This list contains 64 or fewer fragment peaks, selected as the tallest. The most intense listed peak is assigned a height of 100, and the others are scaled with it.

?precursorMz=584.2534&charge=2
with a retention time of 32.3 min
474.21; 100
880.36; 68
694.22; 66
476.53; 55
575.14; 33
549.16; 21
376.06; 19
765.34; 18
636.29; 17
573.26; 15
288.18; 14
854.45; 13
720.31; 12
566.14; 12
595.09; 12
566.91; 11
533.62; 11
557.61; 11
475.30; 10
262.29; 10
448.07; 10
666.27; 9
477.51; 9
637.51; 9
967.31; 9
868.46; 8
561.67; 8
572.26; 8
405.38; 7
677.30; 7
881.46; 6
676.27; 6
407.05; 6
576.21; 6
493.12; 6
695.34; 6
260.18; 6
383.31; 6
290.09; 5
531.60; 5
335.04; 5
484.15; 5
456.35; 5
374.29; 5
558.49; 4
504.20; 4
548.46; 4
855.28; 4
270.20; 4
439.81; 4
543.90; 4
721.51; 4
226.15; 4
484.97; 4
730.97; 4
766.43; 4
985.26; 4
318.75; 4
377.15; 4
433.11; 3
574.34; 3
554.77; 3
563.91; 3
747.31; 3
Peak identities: y2 (262.29), y3 (377.15), y4 (474.21), y5 (573.26), y6 (720.31), y7 (880.36), b2 (288.18), b3 (448.07), b4 (595.09), b5 (694.22), b2-H2O (270.20), b5-H2O (676.27), a2 (260.18), a5 (666.27), parent-H2O^2+ (575.14), y4 isotope (475.30), y5 isotope (574.34), b5 isotope (695.34), y6 isotope (721.51), y7 isotope (881.46)
Hits:
* [Carbamidomethyl]-TEC[Carbamidomethyl]FVPDDK (prob. 55%)
* TE[Carbamidomethyl]C[Carbamidomethyl]FVPDDK (prob. 20%)
* none of these (prob. 25%)
Localization is not certain.
Neutral mass: 1166.492 Da

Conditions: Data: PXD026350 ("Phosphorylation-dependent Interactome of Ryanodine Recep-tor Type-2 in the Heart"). This one is from Mus musculus. Conditions of this sample: material: heart ventricle lysate; treatment: no antibody (beads only). Protease for the digest: trypsin. Instrument: LTQ Orbitrap Discovery (fragmentation by CID). The fragment scans are low resolution (about ±0.5 m/z).